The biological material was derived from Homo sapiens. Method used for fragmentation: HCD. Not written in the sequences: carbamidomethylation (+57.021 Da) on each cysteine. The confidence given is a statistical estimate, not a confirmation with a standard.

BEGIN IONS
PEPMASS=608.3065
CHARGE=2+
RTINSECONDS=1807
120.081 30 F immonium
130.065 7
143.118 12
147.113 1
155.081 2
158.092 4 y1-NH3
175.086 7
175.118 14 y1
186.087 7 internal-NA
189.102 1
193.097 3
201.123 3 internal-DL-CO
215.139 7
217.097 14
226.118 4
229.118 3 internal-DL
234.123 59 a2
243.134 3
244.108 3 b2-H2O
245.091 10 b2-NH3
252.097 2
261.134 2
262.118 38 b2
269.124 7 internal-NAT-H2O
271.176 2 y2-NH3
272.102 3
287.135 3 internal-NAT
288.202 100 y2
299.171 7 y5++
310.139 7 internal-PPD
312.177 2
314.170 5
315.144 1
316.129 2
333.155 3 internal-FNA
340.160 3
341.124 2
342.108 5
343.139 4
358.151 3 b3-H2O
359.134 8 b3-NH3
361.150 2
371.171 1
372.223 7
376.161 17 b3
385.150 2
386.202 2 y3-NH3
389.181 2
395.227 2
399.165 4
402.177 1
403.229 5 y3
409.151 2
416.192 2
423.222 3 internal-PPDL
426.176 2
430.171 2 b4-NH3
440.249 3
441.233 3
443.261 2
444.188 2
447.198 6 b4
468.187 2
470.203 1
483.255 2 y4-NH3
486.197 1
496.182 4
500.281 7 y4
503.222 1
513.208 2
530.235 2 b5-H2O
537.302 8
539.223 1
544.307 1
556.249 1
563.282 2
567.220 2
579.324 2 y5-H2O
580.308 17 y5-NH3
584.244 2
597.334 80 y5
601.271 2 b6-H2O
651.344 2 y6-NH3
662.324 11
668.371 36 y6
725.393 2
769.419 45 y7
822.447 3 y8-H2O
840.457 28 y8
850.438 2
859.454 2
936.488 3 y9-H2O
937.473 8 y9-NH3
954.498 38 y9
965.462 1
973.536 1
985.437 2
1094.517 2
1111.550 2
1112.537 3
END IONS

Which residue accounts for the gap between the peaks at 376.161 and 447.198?
Difference 71.037, in line with alanine (A) (residue mass 71.037).

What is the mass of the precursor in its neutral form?
1214.598 Da. Working: subtract the proton mass 1.00728 from the m/z, then multiply by 2.

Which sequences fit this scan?
NFNATAPPDLR (0.99)

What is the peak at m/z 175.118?
m/z 175.118 is labelled y1, which refers to the last residue (R), charge 1+.

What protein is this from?
Histamine N-methyltransferase (HNMT, P50135), residues 249 to 259.

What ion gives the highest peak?
The identity of the m/z 288.202 peak is y2: the last 2 residues (LR), charge 1+.

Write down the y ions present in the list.
y1, y2, y3, y4, y5, y6, y7, y8 and y9.